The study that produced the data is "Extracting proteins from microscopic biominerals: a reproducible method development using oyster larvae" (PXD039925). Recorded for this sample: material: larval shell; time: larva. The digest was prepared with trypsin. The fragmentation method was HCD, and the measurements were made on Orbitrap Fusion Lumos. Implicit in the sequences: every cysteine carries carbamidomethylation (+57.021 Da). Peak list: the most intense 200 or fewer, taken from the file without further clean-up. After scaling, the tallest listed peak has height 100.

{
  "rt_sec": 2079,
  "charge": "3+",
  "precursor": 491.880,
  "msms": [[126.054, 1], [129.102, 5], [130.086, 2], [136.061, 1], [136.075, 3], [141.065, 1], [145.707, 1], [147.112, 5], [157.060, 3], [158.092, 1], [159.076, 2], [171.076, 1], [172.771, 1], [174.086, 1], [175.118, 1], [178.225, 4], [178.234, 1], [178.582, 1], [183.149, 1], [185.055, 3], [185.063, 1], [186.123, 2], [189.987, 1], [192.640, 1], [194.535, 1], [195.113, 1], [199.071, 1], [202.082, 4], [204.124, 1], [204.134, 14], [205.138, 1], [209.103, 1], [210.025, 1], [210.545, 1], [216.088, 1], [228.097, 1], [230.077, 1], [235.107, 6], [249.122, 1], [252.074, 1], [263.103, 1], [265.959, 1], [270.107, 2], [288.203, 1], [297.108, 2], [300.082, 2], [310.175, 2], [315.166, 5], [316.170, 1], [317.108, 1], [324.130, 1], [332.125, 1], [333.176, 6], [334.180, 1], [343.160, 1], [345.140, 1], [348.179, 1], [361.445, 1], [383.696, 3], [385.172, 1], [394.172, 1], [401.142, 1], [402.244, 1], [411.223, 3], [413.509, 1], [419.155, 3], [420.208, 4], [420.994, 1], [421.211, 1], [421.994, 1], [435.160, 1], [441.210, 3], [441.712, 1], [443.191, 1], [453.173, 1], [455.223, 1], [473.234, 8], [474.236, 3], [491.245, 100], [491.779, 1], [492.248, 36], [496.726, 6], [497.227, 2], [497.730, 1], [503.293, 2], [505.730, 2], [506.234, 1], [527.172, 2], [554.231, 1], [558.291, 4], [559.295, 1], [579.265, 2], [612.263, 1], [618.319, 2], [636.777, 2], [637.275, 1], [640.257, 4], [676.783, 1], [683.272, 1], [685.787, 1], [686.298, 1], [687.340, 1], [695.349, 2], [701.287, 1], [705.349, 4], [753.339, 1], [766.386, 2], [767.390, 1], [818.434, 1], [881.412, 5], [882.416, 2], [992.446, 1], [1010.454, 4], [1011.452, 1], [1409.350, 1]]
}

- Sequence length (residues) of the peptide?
  12 residues in total.

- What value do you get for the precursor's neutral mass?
  Using (m/z − 1.00728) × 3, the mass is 1472.618 Da.

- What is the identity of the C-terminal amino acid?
  Residue: lysine (K).

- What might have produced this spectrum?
  SNDFEDAHFTYK
Conf.: high

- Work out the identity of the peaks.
  129.102 -> y1-H2O, 130.086 -> y1-NH3, 136.075 -> imm. Y, 147.112 -> y1, 174.086 -> a2, 185.055 -> b2-NH3, 202.082 -> b2, 300.082 -> b3-NH3, 310.175 -> y2, 317.108 -> b3, 324.130 -> internal-DAH, 348.179 -> y5^2, 383.696 -> y6^2, 411.223 -> y3, 441.210 -> y7^2, 441.712 -> y7^2 isotope, 453.173 -> internal-EDAH, 496.726 -> y8-H2O^2, 497.227 -> y8-H2O^2 isotope, 497.730 -> y8-H2O^2 2nd isotope, 505.730 -> y8^2, 506.234 -> y8^2 isotope, 558.291 -> y4, 559.295 -> y4 isotope, 579.265 -> y9^2, 636.777 -> y10^2, 637.275 -> y10^2 isotope, 695.349 -> y5, 766.386 -> y6, 767.390 -> y6 isotope, 881.412 -> y7, 882.416 -> y7 isotope, 992.446 -> y8-H2O, 1010.454 -> y8, 1011.452 -> y8 isotope

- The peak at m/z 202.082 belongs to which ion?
  The peak at m/z 202.082 belongs to b2, i.e. the first 2 residues (SN), charge 1+.

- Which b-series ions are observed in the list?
  b2 and b3.

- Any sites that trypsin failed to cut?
  Missed cleavages: none.

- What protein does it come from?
  Chitin-binding type-2 domain-containing protein (A0A8W8J343, Magallana gigas), residues 297 to 308 (not unique: other genes encoding it, 1).